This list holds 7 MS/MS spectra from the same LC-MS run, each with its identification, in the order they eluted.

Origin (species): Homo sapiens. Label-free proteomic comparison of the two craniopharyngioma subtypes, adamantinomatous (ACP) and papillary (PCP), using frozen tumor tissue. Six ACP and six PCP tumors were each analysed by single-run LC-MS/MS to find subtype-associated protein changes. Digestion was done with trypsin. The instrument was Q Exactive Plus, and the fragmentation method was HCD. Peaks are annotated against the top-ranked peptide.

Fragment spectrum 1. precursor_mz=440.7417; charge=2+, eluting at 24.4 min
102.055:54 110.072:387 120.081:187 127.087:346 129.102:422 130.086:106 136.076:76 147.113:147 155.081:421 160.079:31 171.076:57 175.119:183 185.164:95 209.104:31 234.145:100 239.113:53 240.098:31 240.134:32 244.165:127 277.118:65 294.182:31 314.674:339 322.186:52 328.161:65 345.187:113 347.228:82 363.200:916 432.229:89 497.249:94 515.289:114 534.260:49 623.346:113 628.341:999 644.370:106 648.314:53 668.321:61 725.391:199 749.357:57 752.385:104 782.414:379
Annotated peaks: y1-H2O = 129.102, imm F = 120.081, y1 = 147.113, y5 = 623.346, y1-NH3 = 130.086, y6 = 752.385, y2 = 234.145, precursor-NH3++ = 432.229, y3 = 347.228, imm E = 102.055, b4 = 534.260, b2-H2O = 240.134
Proposed peptide: KEFELSK - strong, 90%
Mods: none; Calculated monoisotopic mass: 879.4702 Da; Measured neutral mass: 879.469 Da; Order not fixed by the main ion series: F3-E4

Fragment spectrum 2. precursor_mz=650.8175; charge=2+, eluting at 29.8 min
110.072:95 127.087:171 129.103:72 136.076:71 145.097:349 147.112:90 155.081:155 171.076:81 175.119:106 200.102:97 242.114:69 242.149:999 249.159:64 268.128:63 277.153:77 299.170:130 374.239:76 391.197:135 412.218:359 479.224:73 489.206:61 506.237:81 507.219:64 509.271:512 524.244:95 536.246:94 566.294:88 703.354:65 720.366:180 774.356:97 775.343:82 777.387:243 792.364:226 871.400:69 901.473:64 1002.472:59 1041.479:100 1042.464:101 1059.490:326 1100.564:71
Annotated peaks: internal-GAL = 242.149, b6 = 509.271, b5 = 412.218, a2 = 145.097, y7 = 792.364, b2-H2O = 155.081, y3 = 391.197, y1 = 175.119, y7-H2O = 774.356, b7 = 566.294, y7-NH3 = 775.343
Proposed peptide: ATAPAPGALC(cam)SER - strong, 90%
Mods: carbamidomethylation on C10; Calculated monoisotopic mass: 1299.6241 Da; Measured neutral mass: 1299.620 Da; Order not fixed by the main ion series: A1-A5, A8-C10, S11-E12

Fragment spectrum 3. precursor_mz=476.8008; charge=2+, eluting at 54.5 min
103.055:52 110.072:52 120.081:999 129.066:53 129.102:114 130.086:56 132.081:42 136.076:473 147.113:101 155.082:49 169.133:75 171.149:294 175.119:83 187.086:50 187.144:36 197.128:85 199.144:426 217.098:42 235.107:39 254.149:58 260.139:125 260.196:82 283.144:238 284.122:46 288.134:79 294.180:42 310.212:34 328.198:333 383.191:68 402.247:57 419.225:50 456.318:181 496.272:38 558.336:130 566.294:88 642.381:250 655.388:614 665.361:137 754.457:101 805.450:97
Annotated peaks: y7 = 655.388, b2 = 199.144, y7++ = 328.198, a2 = 171.149, y6 = 558.336, y8 = 754.457, y1 = 175.119, internal-VPG = 254.149, y4 = 402.247
Proposed peptide: VVVPGVVGAR - very strong, 99%
Mods: none; Calculated monoisotopic mass: 951.5866 Da; Measured neutral mass: 951.587 Da; Order not fixed by the main ion series: G5-V6, V7-A9

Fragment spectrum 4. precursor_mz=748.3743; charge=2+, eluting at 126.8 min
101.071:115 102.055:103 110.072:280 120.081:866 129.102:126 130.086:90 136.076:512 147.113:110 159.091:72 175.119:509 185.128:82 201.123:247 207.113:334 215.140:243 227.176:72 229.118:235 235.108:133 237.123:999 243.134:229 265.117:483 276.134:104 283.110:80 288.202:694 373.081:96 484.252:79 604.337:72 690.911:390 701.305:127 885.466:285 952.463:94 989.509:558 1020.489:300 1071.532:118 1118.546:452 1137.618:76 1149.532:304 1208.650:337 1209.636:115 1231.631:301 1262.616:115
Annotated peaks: a2 = 237.123, y2 = 288.202, y8 = 989.509, imm Y = 136.076, y1 = 175.119, b2 = 265.117, y9 = 1118.546, y10 = 1231.631, internal-LE-CO = 215.140, internal-LE = 243.134, imm E = 102.055, internal-LL = 227.176
Proposed peptide: TYLEGEC(cam)LELLR - strong, 90%
Mods: carbamidomethylation on C7; Calculated monoisotopic mass: 1494.7388 Da; Measured neutral mass: 1494.734 Da; Order not fixed by the main ion series: T1-Y2, G5-L10

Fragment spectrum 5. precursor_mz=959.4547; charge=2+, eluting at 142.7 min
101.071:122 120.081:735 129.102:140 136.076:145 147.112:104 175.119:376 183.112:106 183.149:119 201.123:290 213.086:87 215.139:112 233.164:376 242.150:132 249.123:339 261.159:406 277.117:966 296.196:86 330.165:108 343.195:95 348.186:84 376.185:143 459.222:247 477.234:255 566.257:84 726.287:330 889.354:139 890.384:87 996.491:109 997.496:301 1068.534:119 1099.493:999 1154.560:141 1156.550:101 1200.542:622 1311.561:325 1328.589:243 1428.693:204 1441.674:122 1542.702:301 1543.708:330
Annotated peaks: y9 = 1099.493, b2 = 277.117, imm F = 120.081, y10 = 1200.542, a2 = 249.123, y6 = 726.287, y11-NH3 = 1311.561, internal-VT = 201.123, b4 = 477.234, b4-H2O = 459.222, y11 = 1328.589, imm Y = 136.076, b3 = 376.185, y1-H2O = 129.102, y7 = 889.354, internal-LQ = 242.150, imm Q = 101.071, y12 = 1441.674, internal-TL = 215.139, internal-EVT = 330.165, internal-VT-H2O = 183.112, y1 = 147.112, internal-TLQ = 343.195, y3 = 348.186, y5 = 566.257
Proposed peptide: FEVTLQTPLYC(cam)SMNSK - very strong, 99%
Mods: carbamidomethylation on C11; Calculated monoisotopic mass: 1916.9012 Da; Measured neutral mass: 1916.895 Da; Order not fixed by the main ion series: F1-E2, P8-L9, S12-M13, N14-S15

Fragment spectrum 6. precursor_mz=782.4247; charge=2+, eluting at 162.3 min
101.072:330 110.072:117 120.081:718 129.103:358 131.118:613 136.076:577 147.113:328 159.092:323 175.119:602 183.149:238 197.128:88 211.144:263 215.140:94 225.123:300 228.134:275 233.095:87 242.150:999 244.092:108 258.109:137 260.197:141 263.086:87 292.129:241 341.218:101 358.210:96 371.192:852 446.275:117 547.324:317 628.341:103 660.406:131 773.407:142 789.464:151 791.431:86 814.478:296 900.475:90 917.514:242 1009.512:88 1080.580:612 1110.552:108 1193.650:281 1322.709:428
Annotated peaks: b2 = 242.150, b3 = 371.192, y8 = 1080.580, imm Y = 136.076, y10 = 1322.709, y1-H2O = 129.103, imm Q = 101.072, y1 = 147.113, imm W = 159.092, y4 = 547.324, b2-NH3 = 225.123, y9 = 1193.650, y7 = 917.514, internal-YQ = 292.129, y2 = 260.197, internal-QE = 258.109, y5 = 660.406, y3 = 446.275, internal-LT = 215.140, y7-NH3 = 900.475, internal-LT-H2O = 197.128
Proposed peptide: LQEIYQELTWLK - very strong, 99%
Mods: none; Calculated monoisotopic mass: 1562.8344 Da; Measured neutral mass: 1562.835 Da; Order not fixed by the main ion series: L1-Q2, Q6-E7

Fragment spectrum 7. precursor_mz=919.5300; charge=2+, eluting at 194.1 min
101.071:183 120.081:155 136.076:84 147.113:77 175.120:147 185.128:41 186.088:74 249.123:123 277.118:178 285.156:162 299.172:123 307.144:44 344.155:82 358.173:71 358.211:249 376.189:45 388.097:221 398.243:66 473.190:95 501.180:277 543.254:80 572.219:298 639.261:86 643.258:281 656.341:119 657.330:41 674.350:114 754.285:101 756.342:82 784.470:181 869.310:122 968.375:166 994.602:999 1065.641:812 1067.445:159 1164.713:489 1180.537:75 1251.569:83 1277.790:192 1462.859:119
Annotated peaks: y10 = 994.602, y11 = 1065.641, y12 = 1164.713, y13 = 1277.790, imm Q = 101.071, y8 = 784.470, b2 = 277.118, internal-VGQ = 285.156, imm F = 120.081, y1 = 175.120, a2 = 249.123, internal-GQL = 299.172, y15 = 1462.859, b6-H2O = 656.341, b6 = 674.350, b5-H2O = 543.254, internal-GQ = 186.088, b3-H2O = 358.173, internal-VGQL = 398.243, b3 = 376.189, b6-NH3 = 657.330, internal-AL = 185.128
Proposed peptide: EFVGQLVAPLPLGTGALR - strong, 90%
Mods: none; Calculated monoisotopic mass: 1837.0462 Da; Measured neutral mass: 1837.045 Da; Order not fixed by the main ion series: E1-F2, G4-Q5, P9-L10, P11-L17